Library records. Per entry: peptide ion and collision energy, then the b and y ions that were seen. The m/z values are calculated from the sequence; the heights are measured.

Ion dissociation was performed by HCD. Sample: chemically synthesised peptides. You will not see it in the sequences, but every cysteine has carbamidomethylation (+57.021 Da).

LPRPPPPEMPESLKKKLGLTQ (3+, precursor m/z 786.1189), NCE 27
147.076	100	y1
232.653	6	b4^2
248.124	39	y2
281.179	8	b5^2
330.208	6	y6^2
367.245	28	b3
442.753	22	b8^2
558.361	19	y10^2
659.409	8	y6
671.409	43	y12^2
736.929	13	y13^2
785.427	10	b14^2
849.977	9	y15^2
884.499	49	b8
915.599	12	y8
995.556	15	y18^2
1015.539	51	b9
1055.116	18	b19^2
1073.606	15	y19^2
1341.810	23	y12

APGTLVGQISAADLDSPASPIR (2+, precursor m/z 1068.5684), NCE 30
169.097	8	b2
175.119	8	y1
226.119	5	b3
327.166	20	b4
385.256	20	y3
440.250	30	b5
472.288	10	y4
539.319	34	b6
543.325	3	y5
596.340	8	b7
640.378	28	y6
724.399	24	b8
727.410	100	y7
837.483	19	b9
842.437	15	y8
924.515	5	b10
955.521	35	y9
995.552	5	b11
1033.050	11	y21^2
1066.589	3	b12
1070.548	24	y10
1141.585	29	y11
1181.616	3	b13
1212.622	29	y12
1299.654	89	y13
1409.727	4	b15
1412.738	39	y14
1540.797	10	y15
1597.818	59	y16
1696.886	18	y17
1809.970	1	y18

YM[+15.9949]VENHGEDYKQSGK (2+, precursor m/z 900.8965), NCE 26
291.166	83	y3
311.106	23	b2
696.313	24	y12^2
710.383	100	y6
745.847	90	y13^2
790.319	42	b6
819.365	25	y14^2
827.844	66	b14^2
1011.474	66	y9
1091.410	41	b9
1148.533	25	y10
1262.576	31	y11

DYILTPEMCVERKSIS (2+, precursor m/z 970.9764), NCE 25
279.098	57	b2
392.182	100	b3
434.261	4	y4
505.266	43	b4
590.362	10	y5
606.313	41	b5
668.323	59	y11^2
718.847	44	y12^2
775.389	40	y13^2
818.397	3	b13^2
831.931	25	y14^2
861.913	20	b14^2
913.463	23	y15^2
918.455	30	b15^2
963.449	3	b8
978.504	8	y8
1109.544	7	y9
1238.587	3	y10
1335.640	90	y11
1436.687	16	y12
1549.771	5	y13

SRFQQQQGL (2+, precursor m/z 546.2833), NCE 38
132.102	49	y1
189.123	43	y2
244.140	42	b2
260.137	11	b4^2
317.182	6	y3
324.167	24	b5^2
388.196	8	b6^2
391.209	30	b3
452.225	2	b7^2
480.736	5	b8^2
519.267	100	b4
647.326	86	b5
775.385	59	b6
903.443	21	b7
960.465	12	b8

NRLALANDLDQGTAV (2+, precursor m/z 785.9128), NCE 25
118.086	6	y1
189.123	51	y2
271.151	17	b2
290.171	17	y3
347.193	22	y4
384.235	17	b3
434.735	8	b8^2
455.272	55	b4
475.251	32	y5
491.277	7	b9^2
548.791	20	b10^2
568.357	88	b5
590.278	20	y6
612.820	40	b11^2
639.394	59	b6
641.331	71	b12^2
691.855	100	b13^2
703.362	7	y7
727.373	57	b14^2
753.437	39	b7
818.389	3	y8
868.464	44	b8
932.432	10	y9
981.548	82	b9
1003.469	15	y10
1096.575	87	b10
1116.553	7	y11
1187.590	4	y12
1224.633	69	b11
1281.655	29	b12
1300.674	2	y13
1382.702	20	b13
1453.739	1	b14

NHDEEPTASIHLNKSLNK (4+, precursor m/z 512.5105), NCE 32
147.113	41	y1
197.127	4	y5^3
252.109	38	b2
261.156	14	y2
367.136	15	b3
461.272	7	y4
474.940	29	y13^3
477.280	33	y8^2
496.179	57	b4
577.338	28	y10^2
599.311	6	y16^3
612.857	48	y11^2
625.221	100	b5
663.380	50	y12^2
703.410	25	y6
711.907	36	y13^2
816.494	19	y7
953.553	8	y8

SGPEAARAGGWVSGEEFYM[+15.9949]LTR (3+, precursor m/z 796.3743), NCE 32
145.061	15	b2
175.119	34	y1
242.114	6	b3
276.167	21	y2
350.178	5	y5^2
371.156	7	b4
389.251	18	y3
423.713	7	y6^2
442.193	5	b5
520.749	10	b11^2
536.286	28	y4
570.283	17	b12^2
669.331	11	b7
699.349	47	y5
740.369	9	b8
797.390	10	b9
846.418	43	y6
854.411	45	b10
937.946	5	y16^2
973.465	13	y17^2
975.460	38	y7
1008.983	15	y18^2
1040.491	100	b11
1073.505	7	y19^2
1104.503	12	y8
1139.559	37	b12
1161.525	31	y9
1226.591	11	b13
1248.557	64	y10
1283.613	18	b14
1347.625	6	y11
1541.698	9	b16

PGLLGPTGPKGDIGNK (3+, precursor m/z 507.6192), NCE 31
131.081	1	y2^2
147.113	20	y1
155.081	64	b2
216.134	1	y4^2
261.156	8	y2
268.166	54	b3
318.177	7	y3
381.250	10	b4
414.732	3	y8^2
431.261	35	y4
438.271	7	b5
443.243	7	y9^2
493.767	2	y10^2
542.293	32	y11^2
545.798	16	b12^2
570.804	100	y12^2
603.310	9	y6
627.346	73	y13^2
636.372	2	b7
683.888	33	y14^2
687.872	3	b15^2
693.393	2	b8
712.399	88	y15^2
731.405	2	y7
828.457	7	y8
885.479	5	y9
986.527	2	y10
1083.579	6	y11
1140.601	5	y12

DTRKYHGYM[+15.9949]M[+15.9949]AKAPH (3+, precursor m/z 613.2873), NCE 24
156.077	57	y1
253.130	78	y2
324.167	18	y3
401.204	25	b6^2
429.714	10	b7^2
511.246	50	b8^2
519.231	49	y9^2
584.764	14	b9^2
587.760	31	y10^2
658.282	15	b10^2
670.334	16	y6
757.848	51	b12^2
793.366	100	b13^2
801.400	39	b6
817.370	14	y7
841.893	30	b14^2

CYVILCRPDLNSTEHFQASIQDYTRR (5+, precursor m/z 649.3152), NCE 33
175.119	31	y1
298.169	54	y4^2
324.101	90	b2
355.683	3	y5^2
419.712	4	y6^2
423.170	47	b3
432.268	3	y3
476.254	3	y7^2
507.923	43	y12^3
519.770	6	y8^2
536.254	4	b4
555.289	22	y9^2
584.620	4	y14^3
595.331	18	y4
613.631	10	y15^3
619.318	51	y10^2
651.645	5	y16^3
689.340	8	y17^3
692.852	100	y11^2
710.358	9	y5
760.033	7	y19^3
761.381	68	y12^2
812.067	6	y20^3
825.903	27	y13^2
865.410	29	y21^3
876.427	12	y14^2
903.105	74	y22^3
919.943	11	y15^2
940.800	39	y23^3
976.964	6	y16^2
1033.506	5	y17^2
1139.546	7	y19^2

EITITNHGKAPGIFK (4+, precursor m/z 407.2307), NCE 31
147.113	25	y1
243.134	2	b2
281.173	33	y5^2
294.181	35	y2
316.692	2	y6^2
318.855	3	y9^3
390.552	28	y11^3
409.250	6	y8^2
428.247	7	y12^3
464.287	13	y4
477.780	47	y9^2
534.801	11	y10^2
561.340	38	y5
585.325	100	y11^2
610.325	2	b12^2
632.377	15	y6
641.867	14	y12^2
760.472	3	y7
817.493	21	y8
954.552	6	y9

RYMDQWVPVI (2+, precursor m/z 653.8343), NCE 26
132.102	3	y1
328.223	60	y3
440.692	3	b6^2
490.226	9	b7^2
538.753	5	b8^2
880.377	19	b6
979.445	100	b7
1175.567	5	b9

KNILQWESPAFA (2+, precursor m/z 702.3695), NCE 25
237.123	100	y2
243.145	2	b2
308.160	2	y3
356.229	12	b3
405.213	79	y4
456.751	2	b7^2
469.313	24	b4
492.245	36	y5
500.267	8	b8^2
548.793	13	b9^2
584.311	35	b10^2
597.372	44	b5
621.288	5	y6
657.846	32	b11^2
783.451	17	b6
807.367	26	y7
912.494	32	b7
935.426	8	y8
999.526	53	b8
1048.510	3	y9
1096.579	1	b9
1167.616	93	b10
1314.684	1	b11